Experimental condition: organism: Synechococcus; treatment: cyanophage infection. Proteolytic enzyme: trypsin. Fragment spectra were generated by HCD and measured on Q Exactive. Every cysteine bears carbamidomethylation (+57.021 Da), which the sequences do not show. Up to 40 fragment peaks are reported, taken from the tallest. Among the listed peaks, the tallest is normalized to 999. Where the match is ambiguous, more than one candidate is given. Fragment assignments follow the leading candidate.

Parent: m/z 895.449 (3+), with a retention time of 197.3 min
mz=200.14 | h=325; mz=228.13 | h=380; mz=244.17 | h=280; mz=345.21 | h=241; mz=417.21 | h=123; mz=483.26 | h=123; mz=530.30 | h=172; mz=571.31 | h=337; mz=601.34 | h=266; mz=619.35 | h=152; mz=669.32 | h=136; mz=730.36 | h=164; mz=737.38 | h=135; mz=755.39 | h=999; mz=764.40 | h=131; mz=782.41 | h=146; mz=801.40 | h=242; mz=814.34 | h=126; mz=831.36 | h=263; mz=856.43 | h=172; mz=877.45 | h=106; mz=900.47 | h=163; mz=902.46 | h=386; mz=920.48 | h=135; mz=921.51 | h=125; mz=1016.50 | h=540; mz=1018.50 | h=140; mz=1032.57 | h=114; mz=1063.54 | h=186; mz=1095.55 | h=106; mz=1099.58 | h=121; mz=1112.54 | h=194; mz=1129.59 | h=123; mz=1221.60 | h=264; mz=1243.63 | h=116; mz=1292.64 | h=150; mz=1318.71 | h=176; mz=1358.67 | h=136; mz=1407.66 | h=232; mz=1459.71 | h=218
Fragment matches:
y2: 244.17
y3: 345.21
y5: 571.31
y8: 902.46
y9: 1016.50
y10: 1129.59
y11: 1243.63
y12: 1358.67
y13: 1459.71
y13^2+: 730.36
b2: 228.13
b8: 831.36
b11: 1112.54
y7-H2O: 737.38
b8-NH3: 814.34
a2: 200.14
Sequence: NLSCVGAEPLAITDNLNFPSPETPK (prob. 99%)
Mods: only the fixed ones | Explained intensity: 46% | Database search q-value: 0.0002 | Neutral mass: 2683.325 Da | Residues the ladder does not order: N1-L2, S3-E8, P9-A11, F18-S20, P21-E22, P24-K25